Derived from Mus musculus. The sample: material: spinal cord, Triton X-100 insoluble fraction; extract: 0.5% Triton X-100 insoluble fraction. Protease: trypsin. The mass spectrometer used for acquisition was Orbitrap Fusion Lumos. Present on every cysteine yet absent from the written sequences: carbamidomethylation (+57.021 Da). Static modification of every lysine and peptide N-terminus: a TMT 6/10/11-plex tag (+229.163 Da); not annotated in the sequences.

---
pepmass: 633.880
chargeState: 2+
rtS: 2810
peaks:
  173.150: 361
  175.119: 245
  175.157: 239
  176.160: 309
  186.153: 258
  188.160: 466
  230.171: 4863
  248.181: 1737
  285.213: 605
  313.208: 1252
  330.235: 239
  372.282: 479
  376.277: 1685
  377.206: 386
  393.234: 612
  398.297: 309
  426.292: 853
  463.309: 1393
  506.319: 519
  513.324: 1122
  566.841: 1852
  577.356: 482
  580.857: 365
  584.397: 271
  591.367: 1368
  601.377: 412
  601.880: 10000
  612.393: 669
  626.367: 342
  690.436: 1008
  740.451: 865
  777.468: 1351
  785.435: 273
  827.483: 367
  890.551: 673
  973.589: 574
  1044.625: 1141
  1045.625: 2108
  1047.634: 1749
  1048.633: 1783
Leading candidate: M[+15.9949]LSVQSK (confidence 0.99)
Explained intensity: 58%
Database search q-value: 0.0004
Source protein: Tubulin beta-4A chain (Tubb4a, Q9D6F9)
Organism: Mus musculus
Observed mass: 1265.745 Da
Termini: one end was not made by the enzyme
Peak identities:
* 376.277 = y1
* 463.309 = y2
* 591.367 = y3
* 690.436 = y4
* 777.468 = y5
* 890.551 = y6
* 377.206 = b1
* 426.292 = b2-CH4SO
* 513.324 = b3-CH4SO
* 612.393 = b4-CH4SO
* 740.451 = b5-CH4SO
* 827.483 = b6-CH4SO
* 601.880 = parent-CH4SO²⁺
* 230.171 = tag ion